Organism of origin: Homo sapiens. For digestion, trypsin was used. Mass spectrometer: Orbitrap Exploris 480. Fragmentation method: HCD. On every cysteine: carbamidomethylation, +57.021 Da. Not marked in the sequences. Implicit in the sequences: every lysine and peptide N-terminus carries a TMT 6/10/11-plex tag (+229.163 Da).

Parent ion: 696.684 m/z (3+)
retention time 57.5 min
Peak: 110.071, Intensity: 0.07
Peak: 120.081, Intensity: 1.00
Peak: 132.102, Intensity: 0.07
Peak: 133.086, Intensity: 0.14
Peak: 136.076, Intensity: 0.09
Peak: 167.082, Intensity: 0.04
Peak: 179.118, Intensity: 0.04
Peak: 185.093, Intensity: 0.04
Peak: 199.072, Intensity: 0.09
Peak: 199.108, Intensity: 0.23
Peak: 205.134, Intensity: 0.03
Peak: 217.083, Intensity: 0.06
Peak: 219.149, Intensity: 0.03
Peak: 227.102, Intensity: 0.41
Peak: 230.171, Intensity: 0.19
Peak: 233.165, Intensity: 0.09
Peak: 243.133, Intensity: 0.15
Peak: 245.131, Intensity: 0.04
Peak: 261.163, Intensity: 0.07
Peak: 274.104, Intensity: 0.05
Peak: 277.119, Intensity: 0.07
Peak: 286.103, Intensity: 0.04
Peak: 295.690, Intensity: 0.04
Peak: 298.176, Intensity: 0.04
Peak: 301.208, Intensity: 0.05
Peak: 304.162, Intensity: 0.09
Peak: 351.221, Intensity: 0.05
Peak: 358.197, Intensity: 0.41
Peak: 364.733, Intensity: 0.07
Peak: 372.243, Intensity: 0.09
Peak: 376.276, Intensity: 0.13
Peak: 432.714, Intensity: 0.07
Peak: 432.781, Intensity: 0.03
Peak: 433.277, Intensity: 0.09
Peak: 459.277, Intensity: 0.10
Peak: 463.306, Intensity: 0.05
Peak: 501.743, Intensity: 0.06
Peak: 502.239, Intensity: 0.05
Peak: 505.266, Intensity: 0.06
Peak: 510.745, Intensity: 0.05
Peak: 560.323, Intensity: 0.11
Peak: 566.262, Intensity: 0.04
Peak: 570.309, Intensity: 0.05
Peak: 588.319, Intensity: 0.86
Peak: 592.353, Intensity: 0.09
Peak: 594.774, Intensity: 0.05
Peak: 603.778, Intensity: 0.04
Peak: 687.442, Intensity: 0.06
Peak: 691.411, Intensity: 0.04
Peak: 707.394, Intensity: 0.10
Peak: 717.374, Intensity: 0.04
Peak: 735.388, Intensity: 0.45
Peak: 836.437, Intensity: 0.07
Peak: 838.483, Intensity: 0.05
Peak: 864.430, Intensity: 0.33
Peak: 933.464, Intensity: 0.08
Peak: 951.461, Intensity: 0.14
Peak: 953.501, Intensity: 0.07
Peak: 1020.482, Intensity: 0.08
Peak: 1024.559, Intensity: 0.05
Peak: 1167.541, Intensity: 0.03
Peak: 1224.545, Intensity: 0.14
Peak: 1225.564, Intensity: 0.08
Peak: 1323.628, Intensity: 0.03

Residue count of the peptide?
17 residues.

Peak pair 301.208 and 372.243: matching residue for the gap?
Between the peaks lies a gap of 71.035, matching alanine (A), for which the residue mass is 71.037.

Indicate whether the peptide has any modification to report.
Modifications to report: none.

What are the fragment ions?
{"132.102": "y1", "358.197": "y3", "505.266": "y4", "301.208": "b1", "372.243": "b2", "459.277": "b3", "588.319": "b4", "735.388": "b5", "864.430": "b6", "951.461": "b7", "1167.541": "b9", "1323.628": "b11", "243.133": "y2-H2O", "570.309": "b4-H2O", "717.374": "b5-H2O", "1020.482": "b8-H2O", "560.323": "a4", "707.394": "a5", "836.437": "a6", "199.072": "int SE-H2O", "199.108": "int PE-CO", "217.083": "int SE", "227.102": "int PE", "245.131": "int FP", "274.104": "int SEG", "277.119": "int EF", "120.081": "imm F", "230.171": "intact tag"}

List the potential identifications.
AASEFESSEGVFLFPEL, high

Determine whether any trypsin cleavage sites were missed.
No, none.